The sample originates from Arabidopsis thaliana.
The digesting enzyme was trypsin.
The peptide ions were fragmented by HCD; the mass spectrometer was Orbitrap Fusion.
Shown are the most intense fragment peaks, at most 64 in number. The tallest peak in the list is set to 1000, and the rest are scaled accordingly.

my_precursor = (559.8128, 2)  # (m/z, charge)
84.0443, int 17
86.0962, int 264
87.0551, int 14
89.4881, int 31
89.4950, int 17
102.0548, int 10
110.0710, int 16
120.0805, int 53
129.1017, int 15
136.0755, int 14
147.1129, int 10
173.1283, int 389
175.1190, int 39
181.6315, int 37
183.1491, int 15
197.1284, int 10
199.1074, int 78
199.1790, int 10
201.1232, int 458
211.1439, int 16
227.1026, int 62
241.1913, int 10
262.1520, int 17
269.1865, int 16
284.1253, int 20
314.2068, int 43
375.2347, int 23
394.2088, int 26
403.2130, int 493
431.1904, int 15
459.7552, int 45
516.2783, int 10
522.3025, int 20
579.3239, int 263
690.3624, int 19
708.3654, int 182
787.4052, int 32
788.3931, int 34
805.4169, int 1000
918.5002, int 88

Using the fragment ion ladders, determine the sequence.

Precursor (2+) at m/z 559.8128: neutral mass 1117.611 Da.

y ladder (C-terminus first), start = water + proton (19.018):
y1 175.1190: +156.1012 = R
y2 262.1520: +87.0330 = S
y3 375.2347: +113.0827 = L/I
y4 522.3025: +147.0678 = F
y5 579.3239: +57.0214 = G
y6 708.3654: +129.0415 = E
y7 805.4169: +97.0515 = P
y8 918.5002: +113.0833 = L/I
The last y ion falls 200.12 short of MH+, which corresponds to a gap consistent with L/I + S, or T + V

b series read N-terminus first; origin at a proton (1.007):
b2 201.1232: +200.1159 = a gap consistent with L/I + S, or T + V
b3 314.2068: +113.0836 = L/I

So far the sequence reads [gap 200.1159]LPEGFLSR, with masses in place of the unread parts. Read L as L or I.

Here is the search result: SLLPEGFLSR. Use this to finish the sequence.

200.1159 = SL (calculated 200.116)
Peptide mass: 1117.613 Da (calculated).

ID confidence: 99%
Annotated peaks: immonium E-H2O = 84.0443; immonium L/I = 86.0962; immonium E = 102.0548; immonium F = 120.0805; a2 = 173.1283; y1 = 175.1190; internal LP-CO = 183.1491; internal PE-CO = 199.1074; b2 = 201.1232; internal LP = 211.1439; internal PE = 227.1026; y2 = 262.1520; internal PEG = 284.1253; b3 = 314.2068; y3 = 375.2347; y7-H2O^2 = 394.2088; y7^2 = 403.2130; internal PEGF = 431.1904; y8^2 = 459.7552; y4 = 522.3025; y5 = 579.3239; y6-H2O = 690.3624; y6 = 708.3654; y7-H2O = 787.4052; y7-NH3 = 788.3931; y7 = 805.4169; y8 = 918.5002